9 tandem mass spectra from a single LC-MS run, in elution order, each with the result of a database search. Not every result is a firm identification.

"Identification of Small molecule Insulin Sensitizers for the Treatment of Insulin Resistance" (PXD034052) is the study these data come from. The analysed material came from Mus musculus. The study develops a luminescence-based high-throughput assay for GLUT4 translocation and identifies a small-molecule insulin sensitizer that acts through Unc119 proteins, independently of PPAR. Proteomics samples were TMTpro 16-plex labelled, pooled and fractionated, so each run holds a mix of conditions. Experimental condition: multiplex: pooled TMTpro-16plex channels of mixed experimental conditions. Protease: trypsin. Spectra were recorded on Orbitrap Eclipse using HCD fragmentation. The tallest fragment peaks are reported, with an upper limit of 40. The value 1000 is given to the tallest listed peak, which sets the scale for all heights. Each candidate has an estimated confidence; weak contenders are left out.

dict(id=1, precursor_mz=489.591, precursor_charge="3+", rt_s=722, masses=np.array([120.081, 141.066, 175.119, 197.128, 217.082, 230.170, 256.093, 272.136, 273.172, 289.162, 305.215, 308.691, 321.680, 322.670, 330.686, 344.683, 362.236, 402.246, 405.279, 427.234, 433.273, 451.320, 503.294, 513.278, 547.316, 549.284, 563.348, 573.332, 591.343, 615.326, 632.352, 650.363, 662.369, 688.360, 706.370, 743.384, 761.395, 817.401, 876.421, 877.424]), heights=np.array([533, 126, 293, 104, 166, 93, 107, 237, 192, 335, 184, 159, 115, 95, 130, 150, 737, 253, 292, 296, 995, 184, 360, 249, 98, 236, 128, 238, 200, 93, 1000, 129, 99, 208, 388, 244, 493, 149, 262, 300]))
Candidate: [TMTpro]-GAGTDE[Dehydrated]FTLNR - 0.80; [TMTpro]-GAGTDEFT[Dehydrated]LNR - 0.05
Peak annotations, assuming the first: 120.08 = Imm-F | 175.12 = y1 | 217.08 = internal TD | 272.14 = y2-NH3 | 289.16 = y2 | 305.22 = intact tag | 362.24 = b1 | 402.25 = y3 | 405.28 = a2 | 433.27 = b2 | 503.29 = y4 | 563.35 = a4 | 573.33 = b4-H2O | 591.34 = b4 | 632.35 = y5-H2O | 650.36 = y5 | 688.36 = b5-H2O | 706.37 = b5 | 743.38 = y6-H2O | 761.40 = y6 | 817.40 = b6 | 876.42 = y7

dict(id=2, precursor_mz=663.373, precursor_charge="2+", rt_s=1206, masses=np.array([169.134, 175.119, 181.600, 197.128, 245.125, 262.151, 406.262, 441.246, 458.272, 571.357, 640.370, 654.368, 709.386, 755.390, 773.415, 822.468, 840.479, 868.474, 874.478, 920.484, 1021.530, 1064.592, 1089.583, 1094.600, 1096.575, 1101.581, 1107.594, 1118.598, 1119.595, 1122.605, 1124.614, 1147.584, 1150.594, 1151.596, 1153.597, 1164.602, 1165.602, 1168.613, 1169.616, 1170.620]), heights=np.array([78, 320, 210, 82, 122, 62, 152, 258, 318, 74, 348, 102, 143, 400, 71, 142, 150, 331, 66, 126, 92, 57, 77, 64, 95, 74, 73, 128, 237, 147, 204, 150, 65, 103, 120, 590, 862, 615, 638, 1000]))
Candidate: [TMTpro]-TFSS[Formyl]IPVSR - 0.80; [TMTpro]-TFS[Formyl]SIPVSR - 0.10
Peak annotations, assuming the first: 175.12 = y1 | 245.13 = y2-NH3 | 262.15 = y2 | 406.26 = b1 | 441.25 = y4-NH3 | 458.27 = y4 | 571.36 = y5 | 654.37 = precursor-H2O++ | 755.39 = b4 | 773.42 = y7 | 840.48 = a5 | 868.47 = b5 | 920.48 = y8 | 1064.59 = b7

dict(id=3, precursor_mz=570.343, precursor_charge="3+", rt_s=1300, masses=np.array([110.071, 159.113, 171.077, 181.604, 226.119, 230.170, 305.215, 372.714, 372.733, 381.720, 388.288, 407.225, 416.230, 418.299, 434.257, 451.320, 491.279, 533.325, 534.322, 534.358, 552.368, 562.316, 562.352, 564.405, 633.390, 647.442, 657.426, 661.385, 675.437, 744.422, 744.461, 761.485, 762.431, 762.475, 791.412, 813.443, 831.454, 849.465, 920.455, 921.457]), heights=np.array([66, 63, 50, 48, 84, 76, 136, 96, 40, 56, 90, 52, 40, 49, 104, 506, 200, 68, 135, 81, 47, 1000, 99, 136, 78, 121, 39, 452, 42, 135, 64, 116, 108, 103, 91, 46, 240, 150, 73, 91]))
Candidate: [TMTpro]-EGAVTSVNLT[Dehydrated]K[TMTpro] - 0.75
Peak annotations: 305.22 = intact tag | 372.73 = y4-NH3++ | 434.26 = b1 | 451.32 = y1 | 491.28 = b2 | 534.32 = a3 | 534.36 = y2 | 562.32 = b3 | 633.39 = a4 | 647.44 = y3 | 661.39 = b4 | 744.42 = b5-H2O | 744.46 = y4-NH3 | 761.49 = y4 | 762.43 = b5 | 831.45 = b6-H2O | 849.47 = b6

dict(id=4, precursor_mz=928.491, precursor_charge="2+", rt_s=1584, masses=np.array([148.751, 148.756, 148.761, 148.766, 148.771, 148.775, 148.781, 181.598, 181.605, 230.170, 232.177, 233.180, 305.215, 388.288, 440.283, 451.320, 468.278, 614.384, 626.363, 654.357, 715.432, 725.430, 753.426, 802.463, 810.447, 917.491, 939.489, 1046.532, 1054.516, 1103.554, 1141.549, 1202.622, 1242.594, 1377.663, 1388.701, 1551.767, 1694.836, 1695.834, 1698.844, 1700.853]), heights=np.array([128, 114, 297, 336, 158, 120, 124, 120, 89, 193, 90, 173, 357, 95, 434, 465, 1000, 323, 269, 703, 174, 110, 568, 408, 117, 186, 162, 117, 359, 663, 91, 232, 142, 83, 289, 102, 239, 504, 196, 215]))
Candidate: [TMTpro]-YWVGEDSTYK[TMTpro] - 0.99
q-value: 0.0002
Peak annotations: 305.22 = intact tag | 440.28 = a1 | 451.32 = y1 | 468.28 = b1 | 614.38 = y2 | 626.36 = a2 | 654.36 = b2 | 715.43 = y3 | 725.43 = a3 | 753.43 = b3 | 802.46 = y4 | 810.45 = b4 | 917.49 = y5 | 939.49 = b5 | 1046.53 = y6 | 1054.52 = b6 | 1103.55 = y7 | 1141.55 = b7 | 1202.62 = y8 | 1242.59 = b8 | 1388.70 = y9

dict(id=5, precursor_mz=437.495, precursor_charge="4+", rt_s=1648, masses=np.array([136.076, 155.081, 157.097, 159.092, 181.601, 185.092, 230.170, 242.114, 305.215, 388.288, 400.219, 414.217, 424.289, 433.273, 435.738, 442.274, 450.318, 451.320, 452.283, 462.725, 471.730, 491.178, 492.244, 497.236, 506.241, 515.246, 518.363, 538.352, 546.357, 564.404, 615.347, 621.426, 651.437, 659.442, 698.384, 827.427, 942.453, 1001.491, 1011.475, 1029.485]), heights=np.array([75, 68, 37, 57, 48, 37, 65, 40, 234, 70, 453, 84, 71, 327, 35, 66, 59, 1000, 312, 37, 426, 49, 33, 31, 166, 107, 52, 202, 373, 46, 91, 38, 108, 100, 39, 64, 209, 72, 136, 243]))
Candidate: [TMTpro]-FYT[Dehydrated]EDSPGLK[TMTpro] - 0.75; [TMTpro]-FYTE[Dehydrated]DSPGLK[TMTpro] - 0.10
Peak annotations, assuming the first: 136.08 = Imm-Y | 155.08 = internal PG | 157.10 = internal SP-CO | 185.09 = internal SP | 242.11 = internal SPG | 305.22 = intact tag | 424.29 = a1 | 451.32 = y1 | 452.28 = b1 | 491.18 = internal YT[Dehydrated]ED | 564.40 = y2 | 615.35 = b2 | 621.43 = y3 | 698.38 = b3 | 827.43 = b4 | 942.45 = b5 | 1001.49 = a6 | 1011.48 = b6-H2O | 1029.49 = b6

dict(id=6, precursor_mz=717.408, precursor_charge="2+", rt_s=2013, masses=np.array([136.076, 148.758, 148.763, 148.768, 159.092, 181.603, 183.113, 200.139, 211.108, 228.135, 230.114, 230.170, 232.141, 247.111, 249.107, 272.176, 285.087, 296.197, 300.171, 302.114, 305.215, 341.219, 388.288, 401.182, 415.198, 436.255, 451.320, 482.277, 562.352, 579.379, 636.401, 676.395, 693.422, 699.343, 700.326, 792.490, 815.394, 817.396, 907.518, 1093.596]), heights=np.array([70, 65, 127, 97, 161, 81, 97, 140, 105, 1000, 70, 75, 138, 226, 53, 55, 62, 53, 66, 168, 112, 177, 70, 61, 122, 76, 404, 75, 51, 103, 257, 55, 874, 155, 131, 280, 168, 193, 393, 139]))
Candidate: LNIWDVGGQK[TMTpro] - 0.99
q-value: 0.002
Peak annotations: 159.09 = Imm-W | 200.14 = a2 | 211.11 = b2-NH3 | 228.14 = b2 | 272.18 = internal IW-CO | 300.17 = internal IW | 302.11 = internal WD | 305.22 = intact tag | 341.22 = b3 | 401.18 = internal WDV | 415.20 = internal IWD | 451.32 = y1 | 562.35 = y2-NH3 | 579.38 = y2 | 636.40 = y3 | 676.40 = y4-NH3 | 693.42 = y4 | 792.49 = y5 | 907.52 = y6 | 1093.60 = y7

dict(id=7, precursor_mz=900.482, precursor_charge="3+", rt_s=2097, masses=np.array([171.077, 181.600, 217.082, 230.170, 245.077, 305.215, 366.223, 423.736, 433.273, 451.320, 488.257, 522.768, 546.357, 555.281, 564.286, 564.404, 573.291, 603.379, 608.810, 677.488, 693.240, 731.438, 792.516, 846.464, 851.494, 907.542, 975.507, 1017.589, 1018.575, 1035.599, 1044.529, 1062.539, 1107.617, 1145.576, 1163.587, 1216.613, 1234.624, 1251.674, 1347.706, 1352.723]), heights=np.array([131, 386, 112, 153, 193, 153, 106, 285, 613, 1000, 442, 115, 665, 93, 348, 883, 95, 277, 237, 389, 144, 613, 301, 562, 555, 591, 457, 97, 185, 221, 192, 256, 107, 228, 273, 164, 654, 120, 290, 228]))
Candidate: [TMTpro]-QLGQDESTAITSEQN[Deamidated]DILK[TMTpro] - 0.99
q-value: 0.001
Peak annotations: 217.08 = internal ES | 245.08 = internal DE | 305.22 = intact tag | 433.27 = b1 | 451.32 = y1 | 546.36 = b2 | 564.40 = y2 | 603.38 = b3 | 677.49 = y3 | 731.44 = b4 | 792.52 = y4 | 846.46 = b5 | 907.54 = y5 | 975.51 = b6 | 1017.59 = y6-H2O | 1018.58 = y6-NH3 | 1035.60 = y6 | 1044.53 = b7-H2O | 1062.54 = b7 | 1145.58 = b8-H2O | 1163.59 = b8 | 1216.61 = b9-H2O | 1234.62 = b9 | 1251.67 = y8 | 1347.71 = b10 | 1352.72 = y9

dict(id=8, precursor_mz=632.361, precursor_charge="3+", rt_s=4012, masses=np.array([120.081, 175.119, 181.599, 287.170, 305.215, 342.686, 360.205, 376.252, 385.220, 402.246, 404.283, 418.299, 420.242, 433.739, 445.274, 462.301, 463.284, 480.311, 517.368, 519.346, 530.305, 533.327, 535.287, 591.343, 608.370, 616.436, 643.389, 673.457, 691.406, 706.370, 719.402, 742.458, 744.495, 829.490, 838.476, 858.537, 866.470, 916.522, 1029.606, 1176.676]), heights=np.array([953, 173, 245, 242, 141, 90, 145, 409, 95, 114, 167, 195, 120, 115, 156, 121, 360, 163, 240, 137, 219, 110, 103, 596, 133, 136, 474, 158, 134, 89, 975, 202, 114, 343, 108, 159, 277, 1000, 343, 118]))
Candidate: [TMTpro]-ASQQFLSSVIQNLR - 0.99
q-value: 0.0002
Peak annotations: 120.08 = Imm-F | 175.12 = y1 | 305.22 = intact tag | 376.25 = b1 | 385.22 = y3-NH3 | 402.25 = y3 | 445.27 = b2-H2O | 463.28 = b2 | 530.31 = y4 | 591.34 = b3 | 643.39 = y5 | 691.41 = a4 | 719.40 = b4 | 742.46 = y6 | 829.49 = y7 | 838.48 = a5 | 866.47 = b5 | 916.52 = y8 | 1029.61 = y9 | 1176.68 = y10

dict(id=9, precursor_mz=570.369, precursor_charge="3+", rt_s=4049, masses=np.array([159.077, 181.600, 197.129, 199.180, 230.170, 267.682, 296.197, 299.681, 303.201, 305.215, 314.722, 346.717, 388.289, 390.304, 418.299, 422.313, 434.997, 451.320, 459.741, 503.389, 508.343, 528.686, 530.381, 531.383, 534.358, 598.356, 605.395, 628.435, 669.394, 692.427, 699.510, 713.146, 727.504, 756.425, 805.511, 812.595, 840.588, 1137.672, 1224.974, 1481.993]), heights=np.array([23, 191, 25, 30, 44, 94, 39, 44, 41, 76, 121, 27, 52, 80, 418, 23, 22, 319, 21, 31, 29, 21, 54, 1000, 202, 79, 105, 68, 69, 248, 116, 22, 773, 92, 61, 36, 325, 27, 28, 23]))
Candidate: [TMTpro]-LLPVLISAM[Oxidation]K[TMTpro] - 0.99
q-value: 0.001
Peak annotations: 159.08 = internal SA | 197.13 = internal PV | 267.68 = y2-CH4SO++ | 299.68 = y2++ | 305.22 = intact tag | 390.30 = a1 | 418.30 = b1 | 451.32 = y1 | 503.39 = a2 | 531.38 = b2 | 534.36 = y2-CH4SO | 598.36 = y2 | 605.40 = y3-CH4SO | 628.44 = b3 | 669.39 = y3 | 692.43 = y4-CH4SO | 699.51 = a4 | 727.50 = b4 | 756.43 = y4 | 805.51 = y5-CH4SO | 812.60 = a5 | 840.59 = b5